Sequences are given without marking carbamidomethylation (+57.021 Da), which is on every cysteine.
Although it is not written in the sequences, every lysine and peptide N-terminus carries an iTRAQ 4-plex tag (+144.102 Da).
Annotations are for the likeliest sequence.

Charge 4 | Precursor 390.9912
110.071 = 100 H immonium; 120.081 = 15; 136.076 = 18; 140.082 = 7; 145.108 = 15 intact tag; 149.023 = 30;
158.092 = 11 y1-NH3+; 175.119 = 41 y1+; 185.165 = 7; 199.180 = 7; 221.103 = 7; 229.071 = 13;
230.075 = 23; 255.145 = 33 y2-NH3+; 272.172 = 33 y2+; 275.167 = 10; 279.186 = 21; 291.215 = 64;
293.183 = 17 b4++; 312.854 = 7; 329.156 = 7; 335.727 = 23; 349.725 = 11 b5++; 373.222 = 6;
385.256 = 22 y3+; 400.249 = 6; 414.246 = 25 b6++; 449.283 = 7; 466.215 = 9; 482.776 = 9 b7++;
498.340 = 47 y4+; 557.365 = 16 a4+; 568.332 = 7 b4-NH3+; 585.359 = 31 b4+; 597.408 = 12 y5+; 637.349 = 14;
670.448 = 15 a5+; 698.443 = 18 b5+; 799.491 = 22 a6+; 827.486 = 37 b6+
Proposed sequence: RVNAIEHVIIPR (99%)
Intensity explained: 63%; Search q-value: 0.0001; Source protein: V-type proton ATPase subunit D (Atp6v1d, P57746); Protein positions: 168-179; Species: Mus musculus; Observed mass: 1559.936 Da; Residues whose order the peaks leave open: R1-A4

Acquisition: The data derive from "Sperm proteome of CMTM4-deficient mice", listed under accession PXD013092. The biological material was derived from Mus musculus. Sample conditions: material: sperm; itraq mix: Cmtm4 knockout and wild type. Protein digestion was performed with trypsin. Data were collected on Q Exactive.